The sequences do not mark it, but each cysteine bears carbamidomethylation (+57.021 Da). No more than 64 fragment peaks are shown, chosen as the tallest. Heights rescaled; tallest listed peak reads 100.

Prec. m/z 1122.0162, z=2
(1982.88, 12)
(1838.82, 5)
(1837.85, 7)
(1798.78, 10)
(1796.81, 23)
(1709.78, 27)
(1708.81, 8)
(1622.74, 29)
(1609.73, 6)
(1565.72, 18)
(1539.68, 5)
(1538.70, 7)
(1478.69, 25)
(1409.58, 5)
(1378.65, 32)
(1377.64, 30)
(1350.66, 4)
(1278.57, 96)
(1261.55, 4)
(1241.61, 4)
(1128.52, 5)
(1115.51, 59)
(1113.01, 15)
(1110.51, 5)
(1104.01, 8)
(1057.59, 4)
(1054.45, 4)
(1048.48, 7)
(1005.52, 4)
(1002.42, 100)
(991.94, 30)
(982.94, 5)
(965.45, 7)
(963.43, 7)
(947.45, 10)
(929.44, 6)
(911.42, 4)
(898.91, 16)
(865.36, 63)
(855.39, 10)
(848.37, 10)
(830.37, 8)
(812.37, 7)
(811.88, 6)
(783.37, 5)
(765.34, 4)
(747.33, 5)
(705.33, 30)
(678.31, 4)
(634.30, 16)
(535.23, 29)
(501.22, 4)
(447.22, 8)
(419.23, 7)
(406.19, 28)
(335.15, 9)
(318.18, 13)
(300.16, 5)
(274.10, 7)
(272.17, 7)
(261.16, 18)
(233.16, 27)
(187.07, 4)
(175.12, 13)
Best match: FLGESSGSTVYLHCAVEACR, 99%
Theoretical neutral mass: 2242.0147 Da; Explained intensity: 93%; Cleavages seen: 19 of 19; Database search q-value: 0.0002; Precursor neutral mass: 2242.018 Da; Order not fixed by the main ion series: none
Assignments:
- 1002.42: y8
- 1278.57: y10
- 865.36: y7
- 1115.51: y9
- 1378.65: b13
- 991.94: y18(2+)
- 705.33: y6
- 1377.64: y11
- 535.23: y4
- 1622.74: y14
- 406.19: y3
- 1709.78: y15
- 233.16: a2
- 1478.69: y12
- 1796.81: y16
- 261.16: b2
- 1565.72: y13
- 898.91: y16(2+)
- 634.30: y5
- 1113.01: prec-18(2+)
- 318.18: b3
- 175.12: y1
- 1982.88: y18
- 855.39: y15(2+)
- 848.37: b9-18
- 947.45: b10-18
- 335.15: y2
- 447.22: b4
- 1708.81: b16
- 1048.48: y19(2+)
- 812.37: y14(2+) M+1
- 1538.70: b14
- 963.43: y17(2+)
- 1837.85: b17
- 274.10: GES internal
- 419.23: a4
- 965.45: b10
- 1609.73: b15
- 811.88: y14(2+)
- 783.37: y13(2+)
- 300.16: LGE internal
- 982.94: y18-18(2+)
- 1110.51: b11-18
- 1128.52: b11
- 747.33: b8-18
- 1350.66: a13
- 187.07: GE internal
- 765.34: b8
- 678.31: b7
- 1261.55: y10-17
- 1241.61: b12

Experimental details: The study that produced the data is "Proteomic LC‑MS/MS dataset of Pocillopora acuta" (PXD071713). The specimen is from Pocillopora acuta. The sample: material: whole larvae (pool of 10); time: stage 4 settler. Proteolysis: trypsin. The fragmentation method was HCD, and the measurements were made on Q Exactive HF.